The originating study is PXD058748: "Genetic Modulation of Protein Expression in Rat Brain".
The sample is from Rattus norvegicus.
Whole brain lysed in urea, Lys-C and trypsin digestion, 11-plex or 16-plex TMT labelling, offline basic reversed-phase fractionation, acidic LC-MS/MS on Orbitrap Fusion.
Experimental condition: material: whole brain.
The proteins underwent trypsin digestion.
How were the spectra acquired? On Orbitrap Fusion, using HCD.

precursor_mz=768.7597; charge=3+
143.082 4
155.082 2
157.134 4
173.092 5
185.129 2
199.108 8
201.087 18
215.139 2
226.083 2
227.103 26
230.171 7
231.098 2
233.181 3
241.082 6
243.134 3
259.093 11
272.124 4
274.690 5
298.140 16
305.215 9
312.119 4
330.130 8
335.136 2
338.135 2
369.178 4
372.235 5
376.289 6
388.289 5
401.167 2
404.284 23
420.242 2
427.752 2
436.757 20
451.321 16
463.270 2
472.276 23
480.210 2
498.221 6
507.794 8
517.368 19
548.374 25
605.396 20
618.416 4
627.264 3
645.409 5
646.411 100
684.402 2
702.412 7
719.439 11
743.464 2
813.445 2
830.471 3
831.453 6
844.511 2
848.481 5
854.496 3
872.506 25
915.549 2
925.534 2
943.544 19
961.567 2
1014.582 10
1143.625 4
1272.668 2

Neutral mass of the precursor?
Applying (m/z − 1.00728) × 3 yields 2303.257 Da.

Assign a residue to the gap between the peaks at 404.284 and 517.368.
Taking the difference yields 113.084, in agreement with leucine or isoleucine (L/I), residue mass 113.084.

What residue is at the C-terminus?
Lysine, symbol K.

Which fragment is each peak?
y1 +K[TMTpro]	451.321
y2 +P	548.374
y2 2+	274.690
y3 +G	605.396
y4 +N	719.439
y5 +E	848.481
y6 +L	961.567
b1 +[TMTpro]-V	404.284
b2 +L	517.368
b3 +E	646.411
b4 +P	743.464
b5 +E	872.506
b6 +A	943.544
b7 +A	1014.582
b8 +E	1143.625
b9 +E	1272.668
y4-NH3	702.412
y5-H2O	830.471
y5-NH3	831.453
y7-H2O 2+	507.794
b5-H2O	854.496
b6-H2O	925.534
a1	376.289
a3	618.416
a5	844.511
a6	915.549
internal AA	143.082
internal GP	155.082
internal AL-CO	157.134
internal EA-CO	173.092
internal AL	185.129
internal EP-CO	199.108
internal EA	201.087
internal LE-CO	215.139
internal EP	227.103
internal EE-CO	231.098
internal EE-H2O	241.082
internal LE	243.134
internal EE	259.093
internal EAA	272.124
internal PEA	298.140
internal AEE-H2O	312.119
internal AEE	330.130
internal PEAA	369.178
internal EAAE	401.167
internal PEAAE	498.221
internal PEAAEE	627.264
whole tag	305.215

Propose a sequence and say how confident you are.
[TMTpro]-VLEPEAAEEALENGPK[TMTpro], probability 0.99

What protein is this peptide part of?
Golgi resident protein GCP60 (Acbd3, Q7TNY6), residues 345 to 360.

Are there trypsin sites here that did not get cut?
Missed sites: 0.